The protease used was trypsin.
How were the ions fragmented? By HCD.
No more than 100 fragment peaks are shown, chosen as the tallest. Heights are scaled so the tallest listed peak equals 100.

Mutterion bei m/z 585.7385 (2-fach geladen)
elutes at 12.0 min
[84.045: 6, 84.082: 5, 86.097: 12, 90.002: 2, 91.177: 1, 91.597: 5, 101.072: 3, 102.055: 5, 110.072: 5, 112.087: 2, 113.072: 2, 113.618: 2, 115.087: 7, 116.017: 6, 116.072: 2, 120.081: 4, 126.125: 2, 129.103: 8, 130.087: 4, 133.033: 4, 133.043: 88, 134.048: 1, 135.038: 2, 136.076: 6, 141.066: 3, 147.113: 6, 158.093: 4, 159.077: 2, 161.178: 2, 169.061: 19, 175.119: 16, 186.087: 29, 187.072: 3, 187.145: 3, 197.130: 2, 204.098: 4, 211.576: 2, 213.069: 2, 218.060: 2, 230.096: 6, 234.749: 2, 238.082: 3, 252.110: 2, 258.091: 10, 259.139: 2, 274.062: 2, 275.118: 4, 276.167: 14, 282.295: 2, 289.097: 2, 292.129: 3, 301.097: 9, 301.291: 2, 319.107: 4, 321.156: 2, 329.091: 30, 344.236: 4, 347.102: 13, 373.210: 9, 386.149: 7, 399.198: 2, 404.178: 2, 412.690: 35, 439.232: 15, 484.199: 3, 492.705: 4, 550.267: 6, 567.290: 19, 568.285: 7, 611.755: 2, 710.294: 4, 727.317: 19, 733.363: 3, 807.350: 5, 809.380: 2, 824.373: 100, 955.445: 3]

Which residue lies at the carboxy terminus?
The residue is arginine (R).

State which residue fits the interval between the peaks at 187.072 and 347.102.
Between the peaks lies a gap of 160.030, matching cysteine (C) with carbamidomethylation, for which the residue mass is 160.031.

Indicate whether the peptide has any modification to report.
Yes, it bears carbamidomethylation on C3 and carbamidomethylation on C5.

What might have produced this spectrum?
EGC[+57.0215]PC[+57.0215]QYTR
Match probability: 99%

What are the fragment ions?
175.119: y(1), 276.167: y(2), 439.232: y(3), 567.290: y(4), 727.317: y(5), 824.373: y(6), 412.690: y(6)++, 492.705: y(7)++, 187.072: b(2), 347.102: b(3), 158.093: y(1)-NH3, 259.139: y(2)-NH3, 550.267: y(4)-NH3, 710.294: y(5)-NH3, 807.350: y(6)-NH3, 404.178: y(6)-NH3++, 169.061: b(2)-H2O, 329.091: b(3)-H2O, 102.055: a(1), 159.077: a(2), 319.107: a(3), 218.060: int. GC[+57.0215], 230.096: int. C[+57.0215]P-CO, 258.091: int. C[+57.0215]P, 289.097: int. C[+57.0215]Q, 292.129: int. QY, 386.149: int. PC[+57.0215]Q, 84.045: immonium E-H2O, 101.072: immonium Q, 112.087: immonium R-NH3, 133.043: immonium C(cam), 136.076: immonium Y, 134.048: immonium C(cam) M+1

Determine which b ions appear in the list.
b2 and b3.

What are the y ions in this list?
y1, y2, y3, y4, y5, y6 and y7.